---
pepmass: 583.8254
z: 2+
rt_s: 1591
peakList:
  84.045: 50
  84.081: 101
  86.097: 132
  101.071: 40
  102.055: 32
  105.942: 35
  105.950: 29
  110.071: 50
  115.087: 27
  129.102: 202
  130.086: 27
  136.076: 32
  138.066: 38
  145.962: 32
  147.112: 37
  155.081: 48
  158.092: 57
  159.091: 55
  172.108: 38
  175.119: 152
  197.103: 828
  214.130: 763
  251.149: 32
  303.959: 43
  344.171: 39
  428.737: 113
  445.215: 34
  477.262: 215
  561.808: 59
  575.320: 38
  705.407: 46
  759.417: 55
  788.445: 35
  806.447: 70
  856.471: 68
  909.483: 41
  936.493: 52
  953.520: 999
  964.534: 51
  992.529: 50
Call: GRPPPTVTWR [0.99]
Mods: none | Chemical formula: C53H83N17O13 | Calculated monoisotopic mass: 1165.6356 Da | Mass error: +0.5 ppm | Matched intensity: 77% | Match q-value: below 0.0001 | Observed mass: 1165.636 Da
Fragment matches: 158.092: y1-NH3, 159.091: immonium W, 175.119: y1, 197.103: b2-NH3, 214.130: b2, 344.171: y2-NH3, 428.737: y7(2+), 445.215: y3-NH3, 477.262: y8(2+), 575.320: precursor-NH3(2+), 705.407: b7, 759.417: y6, 788.445: b8-H2O, 806.447: b8, 856.471: y7, 936.493: y8-NH3, 953.520: y8, 964.534: a9, 992.529: b9

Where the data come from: Species sampled: Mus musculus. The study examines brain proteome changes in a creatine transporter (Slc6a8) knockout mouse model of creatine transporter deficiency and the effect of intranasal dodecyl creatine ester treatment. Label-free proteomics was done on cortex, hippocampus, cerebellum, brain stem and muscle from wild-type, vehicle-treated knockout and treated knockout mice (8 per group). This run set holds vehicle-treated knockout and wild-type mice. Proteins were subjected to digestion with trypsin. Acquisition: HCD on Q Exactive HF.